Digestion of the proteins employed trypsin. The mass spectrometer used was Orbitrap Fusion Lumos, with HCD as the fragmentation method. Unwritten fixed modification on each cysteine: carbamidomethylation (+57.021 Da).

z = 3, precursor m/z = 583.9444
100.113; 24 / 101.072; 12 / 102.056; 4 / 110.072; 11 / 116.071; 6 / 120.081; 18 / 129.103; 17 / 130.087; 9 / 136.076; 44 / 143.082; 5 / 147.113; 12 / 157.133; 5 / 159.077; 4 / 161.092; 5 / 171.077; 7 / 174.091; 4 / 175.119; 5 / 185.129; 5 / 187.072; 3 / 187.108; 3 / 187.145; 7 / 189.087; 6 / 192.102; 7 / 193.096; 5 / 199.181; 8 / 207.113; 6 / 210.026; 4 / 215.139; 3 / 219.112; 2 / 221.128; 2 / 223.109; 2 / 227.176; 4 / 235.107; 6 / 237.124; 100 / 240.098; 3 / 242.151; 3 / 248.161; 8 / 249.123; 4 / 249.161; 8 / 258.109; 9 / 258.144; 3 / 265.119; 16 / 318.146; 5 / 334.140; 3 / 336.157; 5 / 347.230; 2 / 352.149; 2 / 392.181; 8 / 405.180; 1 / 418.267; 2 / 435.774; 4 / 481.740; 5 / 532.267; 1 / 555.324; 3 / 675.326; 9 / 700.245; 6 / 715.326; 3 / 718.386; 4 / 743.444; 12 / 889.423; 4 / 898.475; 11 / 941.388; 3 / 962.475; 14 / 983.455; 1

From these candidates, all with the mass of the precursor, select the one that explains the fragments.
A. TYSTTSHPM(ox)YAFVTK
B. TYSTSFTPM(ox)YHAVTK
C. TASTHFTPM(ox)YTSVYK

B fits best. The matched b and y ions number 5 for A, 11 for B and 1 for C.

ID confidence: 0.99
Annotated peaks: 147.113 y_1 +K; 248.161 y_2 +T; 347.230 y_3 +V; 418.267 y_4 +A; 555.324 y_5 +H; 718.386 y_6 +Y; 962.475 y_8 +PM(ox); 481.740 y_8^2; 532.267 y_9^2 +T; 265.119 b_2 +TY; 352.149 b_3 +S; 129.103 y_1-H2O; 130.087 y_1-NH3; 116.071 y_2-NH3^2; 898.475 y_8-CH4SO; 334.140 b_3-H2O; 237.124 a_2; 161.092 internal ST-CO; 171.077 internal ST-H2O; 189.087 internal ST; 207.113 internal SF-CO; 221.128 internal FT-CO; 235.107 internal SF; 249.123 internal FT; 318.146 internal TSF-H2O; 336.157 internal TSF; 715.326 internal PM(ox)YHAV; 110.072 H immonium; 120.081 F immonium; 136.076 Y immonium